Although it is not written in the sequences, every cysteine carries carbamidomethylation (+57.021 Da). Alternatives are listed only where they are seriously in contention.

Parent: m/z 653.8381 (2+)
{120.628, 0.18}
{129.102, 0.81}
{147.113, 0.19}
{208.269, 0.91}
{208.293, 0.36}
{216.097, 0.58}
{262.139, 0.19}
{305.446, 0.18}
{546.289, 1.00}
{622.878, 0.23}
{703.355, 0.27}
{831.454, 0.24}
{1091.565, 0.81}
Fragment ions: 147.113 y1; 262.139 y2; 703.355 y7; 831.454 y8; 1091.565 y10; 546.289 y10++; 216.097 b2; 129.102 y1-H2O
Ranked matches:
1) TNPYKVEGGVDK (0.90)
Mods: none; Formula: C57H91N15O20; Precursor mass error: +4.0 ppm; Intensity explained: 69%; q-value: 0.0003; Protein match: Pyrophosphate--fructose 6-phosphate 1-phosphotransferase (pfp, Q9AGC0); Position in protein: 73-84; Measured neutral mass: 1305.662 Da; Residues whose order the peaks leave open: T1-N2, P3-Y4, V6-V10

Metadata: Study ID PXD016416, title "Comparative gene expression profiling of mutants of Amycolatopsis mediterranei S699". The analysed material came from Amycolatopsis mediterranei S699. Recorded for this sample: material: cells. Protease used: trypsin. The mass spectrometer was Q Exactive.